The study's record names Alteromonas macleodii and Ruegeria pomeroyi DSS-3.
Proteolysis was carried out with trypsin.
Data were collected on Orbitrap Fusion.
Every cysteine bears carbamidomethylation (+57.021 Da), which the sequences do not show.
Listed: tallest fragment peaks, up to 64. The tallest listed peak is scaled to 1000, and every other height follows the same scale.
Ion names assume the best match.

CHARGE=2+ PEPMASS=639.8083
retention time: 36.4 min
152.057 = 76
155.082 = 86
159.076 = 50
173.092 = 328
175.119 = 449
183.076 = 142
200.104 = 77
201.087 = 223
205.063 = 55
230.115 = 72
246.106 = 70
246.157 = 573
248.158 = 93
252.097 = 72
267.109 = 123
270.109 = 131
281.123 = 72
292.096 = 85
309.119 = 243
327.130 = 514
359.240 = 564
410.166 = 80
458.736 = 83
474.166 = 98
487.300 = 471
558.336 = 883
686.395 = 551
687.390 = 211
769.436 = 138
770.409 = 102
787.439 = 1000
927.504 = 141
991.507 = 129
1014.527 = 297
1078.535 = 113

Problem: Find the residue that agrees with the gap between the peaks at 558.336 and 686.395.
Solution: gap=128.059; residue=glutamine (Q); residue mass=128.059

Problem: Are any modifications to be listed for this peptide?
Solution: Yes, this peptide has oxidation on M5.

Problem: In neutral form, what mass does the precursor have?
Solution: Result 1277.602 Da; calc: (m/z − 1.00728) × 2.

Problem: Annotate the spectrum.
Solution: 175.119 y1, 246.157 y2, 359.240 y3, 487.300 y4, 558.336 y5, 686.395 y6, 787.439 y7, 991.507 y9, 1078.535 y10, 201.087 b2, 769.436 y7-18, 770.409 y7-17, 458.736 y8-18^2, 927.504 y9-64, 1014.527 y10-64, 183.076 b2-18, 270.109 b3-18, 327.130 b4-18, 474.166 b5-18, 173.092 a2, 159.076 int(AS), 200.104 int(QA), 205.063 int(GM(+15.99)), 230.115 int(TQ), 292.096 int(SGM(+15.99))

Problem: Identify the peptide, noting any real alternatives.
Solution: EASGM(+15.99)TQAQLAR, high, 99%

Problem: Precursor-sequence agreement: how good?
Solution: That is an error of -1.1 ppm, since the calculated m/z is 639.8090.

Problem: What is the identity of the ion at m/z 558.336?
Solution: The ion y5 gives the peak at m/z 558.336; it corresponds to the last 5 residues (AQLAR), charge 1+.